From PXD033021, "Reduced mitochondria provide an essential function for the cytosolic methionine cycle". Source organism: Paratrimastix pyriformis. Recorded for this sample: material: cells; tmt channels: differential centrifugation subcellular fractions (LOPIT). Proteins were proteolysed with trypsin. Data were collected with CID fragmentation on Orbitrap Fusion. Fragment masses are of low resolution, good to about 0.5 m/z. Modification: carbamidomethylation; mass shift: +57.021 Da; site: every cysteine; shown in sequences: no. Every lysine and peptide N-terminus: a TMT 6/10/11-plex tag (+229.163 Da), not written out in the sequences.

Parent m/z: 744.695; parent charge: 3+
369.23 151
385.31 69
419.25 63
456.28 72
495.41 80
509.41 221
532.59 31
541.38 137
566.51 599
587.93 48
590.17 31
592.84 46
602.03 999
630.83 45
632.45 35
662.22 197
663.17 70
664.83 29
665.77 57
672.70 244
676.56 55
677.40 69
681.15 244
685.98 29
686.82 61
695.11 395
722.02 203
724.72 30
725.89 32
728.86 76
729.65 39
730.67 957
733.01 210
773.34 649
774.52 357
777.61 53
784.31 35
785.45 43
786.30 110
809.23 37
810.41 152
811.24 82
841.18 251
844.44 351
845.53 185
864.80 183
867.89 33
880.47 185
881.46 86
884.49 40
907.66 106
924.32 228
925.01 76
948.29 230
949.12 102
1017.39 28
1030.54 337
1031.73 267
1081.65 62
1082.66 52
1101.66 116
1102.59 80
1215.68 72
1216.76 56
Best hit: MWDFAHNAWAPAADIMR
How sure: 99%
Elemental formula: C99[13C]4H147N26[15N]O25S2
Calculated monoisotopic mass: 2231.0607 Da
Share of listed intensity explained: 66%
Backbone bonds with an ion: 8 of 16
Precursor neutral mass: 2231.063 Da
Order not shown by the fragments: M1-D3, F4-A5, P11-D14, I15-R17
Fragment assignments:
y3 419.25
b6++ 509.41
b7++ 566.51
b8++ 602.03
b3 662.22
b3 iso1 663.17
b9++ 695.11
b10++ 730.67
y7 773.34
y7 iso1 774.52
y14++ 786.30
b13-H2O++ 841.18
y8 844.44
y8 iso1 845.53
b5 880.47
b5 iso1 881.46
b14++ 907.66
b6 1017.39
y9 1030.54
y9 iso1 1031.73
y10 1101.66
y10 iso1 1102.59
y11 1215.68
y11 iso1 1216.76